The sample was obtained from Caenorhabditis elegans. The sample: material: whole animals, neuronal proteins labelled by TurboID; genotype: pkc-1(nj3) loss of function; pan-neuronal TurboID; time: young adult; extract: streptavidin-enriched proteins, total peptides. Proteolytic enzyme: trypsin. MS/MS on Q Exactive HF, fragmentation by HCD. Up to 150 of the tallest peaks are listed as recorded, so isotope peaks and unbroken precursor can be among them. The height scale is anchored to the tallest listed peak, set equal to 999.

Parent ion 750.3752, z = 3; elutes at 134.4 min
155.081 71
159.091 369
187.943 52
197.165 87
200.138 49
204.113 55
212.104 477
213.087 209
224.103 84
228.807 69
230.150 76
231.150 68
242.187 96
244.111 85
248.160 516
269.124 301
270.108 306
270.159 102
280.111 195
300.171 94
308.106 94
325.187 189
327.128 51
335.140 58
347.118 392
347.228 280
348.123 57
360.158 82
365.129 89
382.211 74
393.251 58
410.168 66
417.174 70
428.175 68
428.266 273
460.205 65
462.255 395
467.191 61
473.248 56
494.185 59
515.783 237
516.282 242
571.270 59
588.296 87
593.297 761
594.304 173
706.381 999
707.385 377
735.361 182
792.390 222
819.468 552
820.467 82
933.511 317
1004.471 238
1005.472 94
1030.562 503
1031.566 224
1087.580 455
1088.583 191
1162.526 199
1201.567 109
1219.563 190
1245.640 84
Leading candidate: KIWC(+57.02)FGPDGTGPNLLMDVTK - 0.99
Modified residues: carbamidomethylation on C4
Molecular formula: C101H157N25O29S2
Error: +0.8 ppm
From protein: Elongation factor 2 (eef-2, P29691)
Taxon: Caenorhabditis elegans
Observed mass: 2248.104 Da
Order not fixed by the main ion series: K1-I2, P7-D8, G9-T10, T19-K20
Ions assigned: [(706.38, "y(6)"), (593.30, "y(5)"), (819.47, "y(7)"), (248.16, "y(2)"), (1030.56, "y(9)"), (212.10, "PN internal"), (1087.58, "y(10)"), (462.26, "y(4)"), (347.12, "WC(+57.02) internal"), (707.39, "y(6) isotope"), (159.09, "W immonium"), (933.51, "y(8)"), (270.11, "GPD internal"), (269.12, "GPN internal"), (347.23, "y(3)"), (428.27, "b(3)"), (516.28, "y(9)++ isotope"), (1004.47, "b(8)"), (515.78, "y(9)++"), (1031.57, "y(9) isotope"), (792.39, "b(6)"), (213.09, "PD internal"), (1162.53, "b(10)"), (280.11, "C(+57.02)F-CO internal"), (1088.58, "y(10) isotope"), (1219.56, "b(11)"), (325.19, "PNL internal"), (735.36, "b(5)"), (594.30, "y(5) isotope"), (242.19, "b(2)"), (300.17, "IW internal"), (1005.47, "b(8) isotope"), (308.11, "C(+57.02)F internal"), (365.13, "C(+57.02)FG internal"), (588.30, "b(4)"), (1245.64, "y(12)"), (820.47, "y(7) isotope"), (360.16, "LMD internal"), (230.15, "y(2)-H2O"), (382.21, "GPNL internal"), (155.08, "GP internal"), (417.17, "FGPD internal"), (428.18, "PDGTG internal"), (571.27, "b(4)-NH3"), (494.19, "WC(+57.02)F internal"), (348.12, "WC(+57.02) internal isotope"), (327.13, "GPDG internal")]